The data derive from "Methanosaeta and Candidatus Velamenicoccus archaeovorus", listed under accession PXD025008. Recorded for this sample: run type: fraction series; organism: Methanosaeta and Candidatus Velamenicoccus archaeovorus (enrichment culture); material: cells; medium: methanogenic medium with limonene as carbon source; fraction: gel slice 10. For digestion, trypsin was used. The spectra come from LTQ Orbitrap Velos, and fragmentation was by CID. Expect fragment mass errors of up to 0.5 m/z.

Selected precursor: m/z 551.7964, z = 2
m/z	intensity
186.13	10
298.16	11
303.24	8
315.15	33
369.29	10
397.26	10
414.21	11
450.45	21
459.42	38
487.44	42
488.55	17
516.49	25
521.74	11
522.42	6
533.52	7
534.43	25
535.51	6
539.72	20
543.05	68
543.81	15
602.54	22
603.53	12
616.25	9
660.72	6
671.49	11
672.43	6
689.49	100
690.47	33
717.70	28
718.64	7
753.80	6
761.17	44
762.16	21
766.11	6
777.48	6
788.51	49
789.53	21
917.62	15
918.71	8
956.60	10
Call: ANEVSDAIRK
ID confidence: confident
Modifications: none | Monoisotopic mass: 1101.5778 Da | Matched intensity: 70% | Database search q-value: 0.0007 | Neutral mass: 1101.578 Da | Residues the ladder does not order: A7-I8
What each peak is: 689.49 y6 | 543.05 precursor-H2O++ | 788.51 y7 | 487.44 y4 | 459.42 y8++ | 690.47 y6 isotope | 315.15 b3 | 516.49 y9++ | 602.54 y5 | 450.45 y8-H2O++ | 789.53 y7 isotope | 488.55 y4 isotope | 917.62 y8 | 671.49 y6-H2O | 414.21 b4 | 298.16 b3-NH3 | 956.60 b9 | 186.13 b2 | 397.26 b4-NH3 | 616.25 b6 | 918.71 y8 isotope | 303.24 y2